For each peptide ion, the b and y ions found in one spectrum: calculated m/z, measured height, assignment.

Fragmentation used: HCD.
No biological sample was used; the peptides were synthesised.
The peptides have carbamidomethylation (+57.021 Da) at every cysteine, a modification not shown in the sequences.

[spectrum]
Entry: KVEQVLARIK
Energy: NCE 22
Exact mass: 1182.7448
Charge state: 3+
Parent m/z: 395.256
# ProductMz  Rel. Int. %  label
147.113  7  y_1
228.171  2  b_2
243.140  5  b_4²⁺
244.171  4  y_4²⁺
260.197  1  y_2
292.674  4  b_5²⁺
300.713  25  y_5²⁺
349.216  3  b_6²⁺
350.247  6  y_6²⁺
414.277  6  y_7²⁺
416.298  9  y_3
462.785  10  b_8²⁺
478.798  33  y_8²⁺
485.272  44  b_4
487.335  100  y_4
519.327  9  b_9²⁺
528.332  67  y_9²⁺
584.340  49  b_5
600.419  60  y_5
697.424  2  b_6
699.488  6  y_6
827.546  2  y_7

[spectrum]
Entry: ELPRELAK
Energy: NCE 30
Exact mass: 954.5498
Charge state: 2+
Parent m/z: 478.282
# ProductMz  Rel. Int. %  label
147.113  80  y_1
218.150  29  y_2
243.134  19  b_2
331.234  8  y_3
357.219  62  y_6²⁺
413.761  29  y_7²⁺
625.330  10  b_5
713.430  100  y_6
738.414  15  b_6
809.452  47  b_7

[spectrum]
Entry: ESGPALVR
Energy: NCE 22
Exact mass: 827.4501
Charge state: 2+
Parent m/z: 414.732
# ProductMz  Rel. Int. %  label
175.119  16  y_1
217.082  9  b_2
274.187  100  y_2
278.184  71  y_5²⁺
306.695  57  y_6²⁺
350.211  6  y_7²⁺
387.271  57  y_3
458.309  29  y_4
555.277  1  b_6
555.361  23  y_5
612.383  39  y_6
699.415  7  y_7

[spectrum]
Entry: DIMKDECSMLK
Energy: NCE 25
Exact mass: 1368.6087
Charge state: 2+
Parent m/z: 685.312
# ProductMz  Rel. Int. %  label
147.113  25  y_1
229.118  35  b_2
505.736  32  y_8²⁺
571.256  100  y_9²⁺
627.798  68  y_10²⁺
638.300  9  y_5
767.343  9  y_6
882.370  73  y_7
1010.465  51  y_8
1141.505  32  y_9
1223.510  24  b_10

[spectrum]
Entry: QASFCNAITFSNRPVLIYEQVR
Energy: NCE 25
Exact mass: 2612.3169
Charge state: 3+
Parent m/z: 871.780
# ProductMz  Rel. Int. %  label
175.119  10  y_1
200.103  26  b_2
287.135  6  b_3
434.203  8  b_4
693.896  9  y_11²⁺
737.412  23  y_12²⁺
807.436  8  y_6
810.946  26  y_13²⁺
847.409  7  b_15²⁺
861.470  100  y_14²⁺
918.012  45  y_15²⁺
953.531  31  y_16²⁺
1010.552  38  y_17²⁺
1090.568  37  y_18²⁺
1116.641  10  y_9
1164.102  16  y_19²⁺
1207.618  46  y_20²⁺

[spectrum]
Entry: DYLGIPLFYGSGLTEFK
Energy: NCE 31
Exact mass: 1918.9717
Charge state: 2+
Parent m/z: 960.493
# ProductMz  Rel. Int. %  label
147.113  3  y_1
279.098  23  b_2
294.181  4  y_2
392.182  18  b_3
449.203  58  b_4
524.271  3  y_4
562.287  9  b_5
679.853  14  y_12²⁺
694.377  5  y_6
781.409  5  y_7
838.430  11  y_8
1001.494  13  y_9
1148.562  11  y_10
1261.646  4  y_11
1358.699  100  y_12
1528.805  4  y_14

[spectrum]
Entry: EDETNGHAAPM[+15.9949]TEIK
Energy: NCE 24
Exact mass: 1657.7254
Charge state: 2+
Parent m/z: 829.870
# ProductMz  Rel. Int. %  label
147.113  20  y_1
260.197  36  y_2
374.119  5  b_3
389.239  4  y_3
490.287  9  y_4
507.258  5  y_9²⁺
535.769  6  y_10²⁺
589.210  4  b_5
592.790  14  y_11²⁺
635.754  4  b_12²⁺
643.314  38  y_12²⁺
646.231  6  b_6
700.275  18  b_13²⁺
707.835  75  y_13²⁺
734.375  100  y_6
756.817  10  b_14²⁺
765.349  12  y_14²⁺
783.290  40  b_7
805.412  58  y_7
854.328  50  b_8
876.450  56  y_8
925.365  91  b_9
1013.508  17  y_9
1070.530  19  y_10
1169.453  5  b_11
1184.573  14  y_11
1285.620  3  y_12
1399.543  22  b_13
1512.627  13  b_14

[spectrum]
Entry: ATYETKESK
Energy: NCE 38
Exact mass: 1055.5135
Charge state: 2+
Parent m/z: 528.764
# ProductMz  Rel. Int. %  label
147.113  100  y_1
173.092  18  b_2
234.145  28  y_2
363.187  14  y_3
491.282  13  y_4
592.330  34  y_5
721.373  30  y_6
884.436  29  y_7

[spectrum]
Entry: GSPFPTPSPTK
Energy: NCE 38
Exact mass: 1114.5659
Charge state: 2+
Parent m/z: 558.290
# ProductMz  Rel. Int. %  label
145.061  4  b_2
147.113  9  y_1
242.114  6  b_3
248.160  6  y_2
265.153  2  y_5²⁺
315.676  1  y_6²⁺
345.213  63  y_3
364.203  9  y_7²⁺
389.182  2  b_4
432.245  13  y_4
437.737  2  y_8²⁺
486.263  1  y_9²⁺
529.298  95  y_5
630.346  21  y_6
727.398  100  y_7
874.467  17  y_8
971.520  4  y_9

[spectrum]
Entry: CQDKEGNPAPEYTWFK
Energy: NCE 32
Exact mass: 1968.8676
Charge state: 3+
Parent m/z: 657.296
# ProductMz  Rel. Int. %  label
147.113  8  y_1
289.096  13  b_2
294.181  9  y_2
359.645  2  b_6²⁺
404.123  10  b_3
416.666  11  b_7²⁺
437.211  1  y_6²⁺
465.193  34  b_8²⁺
480.261  14  y_3
485.737  29  y_7²⁺
500.711  10  b_9²⁺
521.256  1  y_8²⁺
532.218  2  b_4
569.782  1  y_9²⁺
581.308  11  y_4
661.261  3  b_5
695.291  4  b_12²⁺
718.282  5  b_6
744.372  15  y_5
832.325  35  b_7
873.414  9  y_6
970.467  100  y_7
1000.415  5  b_9
1041.504  2  y_8
1138.557  3  y_9

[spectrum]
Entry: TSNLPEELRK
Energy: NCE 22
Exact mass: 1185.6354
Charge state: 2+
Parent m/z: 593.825
# ProductMz  Rel. Int. %  label
147.113  4  y_1
189.087  6  b_2
303.130  30  b_3
303.214  1  y_2
386.222  5  y_6²⁺
416.214  30  b_4
416.298  3  y_3
442.764  4  y_7²⁺
499.785  20  y_8²⁺
520.772  2  b_9²⁺
543.301  6  y_9²⁺
545.341  3  y_4
642.309  2  b_6
674.383  3  y_5
771.436  100  y_6
884.520  6  y_7
998.563  5  y_8